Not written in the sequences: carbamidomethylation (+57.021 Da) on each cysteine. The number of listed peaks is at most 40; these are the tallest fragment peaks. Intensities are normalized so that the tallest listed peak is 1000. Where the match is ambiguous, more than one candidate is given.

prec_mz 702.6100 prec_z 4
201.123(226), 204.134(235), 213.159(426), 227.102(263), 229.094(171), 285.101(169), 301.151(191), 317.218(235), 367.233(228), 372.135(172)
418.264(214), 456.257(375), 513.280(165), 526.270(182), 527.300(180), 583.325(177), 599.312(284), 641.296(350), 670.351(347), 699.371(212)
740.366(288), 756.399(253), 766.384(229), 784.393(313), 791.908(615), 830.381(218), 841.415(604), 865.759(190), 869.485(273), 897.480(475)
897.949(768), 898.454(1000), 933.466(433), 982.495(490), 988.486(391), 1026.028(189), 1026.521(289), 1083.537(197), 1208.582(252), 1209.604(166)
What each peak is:
mz,ion
599.312,y11 2+
699.371,y13 2+
791.908,y15 2+
897.949,y17 2+
933.466,y18 2+
1026.028,y20 2+
1083.537,y21 2+
865.759,y25 3+
213.159,b2
841.415,b17 2+
526.270,y9-H2O 2+
367.233,b4-H2O
1208.582,b12-NH3
301.151,int. TAQ
898.454,y17 2+ isotope
1026.521,y20 2+ isotope
Proposed sequence: IVTAQEN[Deamidated]GKAPDGQTVAGEVMGPQRPR
Reliability: 0.85
Modifications: deamidation on N7
Precursor error: +2.7 ppm
Bond coverage: 9 of 26
Organism: Homo sapiens
Observed mass: 2806.411 Da

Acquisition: Sample source (organism): Homo sapiens. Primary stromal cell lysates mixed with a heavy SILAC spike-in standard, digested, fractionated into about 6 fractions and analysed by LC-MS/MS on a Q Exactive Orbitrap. The sample: material: eutopic endometrial stromal cells; method: SILAC spike-in standard, Q Exactive LC-MS/MS. Digestion of the proteins employed trypsin. Fragmentation was done with HCD.